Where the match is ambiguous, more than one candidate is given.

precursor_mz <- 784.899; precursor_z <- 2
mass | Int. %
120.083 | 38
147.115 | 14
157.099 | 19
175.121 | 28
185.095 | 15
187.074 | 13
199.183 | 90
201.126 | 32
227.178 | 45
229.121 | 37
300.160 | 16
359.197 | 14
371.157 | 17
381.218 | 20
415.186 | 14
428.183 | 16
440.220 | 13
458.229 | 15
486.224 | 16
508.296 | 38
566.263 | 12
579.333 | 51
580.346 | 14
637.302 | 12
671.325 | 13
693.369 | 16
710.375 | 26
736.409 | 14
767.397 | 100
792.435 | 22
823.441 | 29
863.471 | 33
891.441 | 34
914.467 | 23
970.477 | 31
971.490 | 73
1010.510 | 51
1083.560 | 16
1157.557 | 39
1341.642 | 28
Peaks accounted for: y1 (147.115); a2 (201.126); b2 (229.121); b3 (300.160); y3 (381.218); b4 (415.186); a5 (458.229); b5 (486.224); y7 (736.409); y8 (823.441); y9 (970.477); y10 (1083.560)
Sequences that fit:
1. DLADALM(ox)SGAQVAYK (high, 99%)
Modified residues: oxidation on M7; Molecular formula: C67H109N17O24S; Monoisotopic mass: 1567.7552 Da; Matched intensity: 22%; Cleavages seen: 9 of 14; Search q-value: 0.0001; Precursor neutral mass: 1567.783 Da

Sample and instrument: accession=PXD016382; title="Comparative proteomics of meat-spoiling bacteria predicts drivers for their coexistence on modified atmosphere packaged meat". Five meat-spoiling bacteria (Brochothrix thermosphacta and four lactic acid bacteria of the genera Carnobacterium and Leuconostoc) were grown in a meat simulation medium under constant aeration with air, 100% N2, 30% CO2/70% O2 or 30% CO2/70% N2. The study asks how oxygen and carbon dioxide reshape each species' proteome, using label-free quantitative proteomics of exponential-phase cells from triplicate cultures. The sample: material: bacterial cells; medium: meat simulation medium; time: exponential growth phase. Proteins were cut into peptides with trypsin. Setup: Q Exactive HF-X, HCD.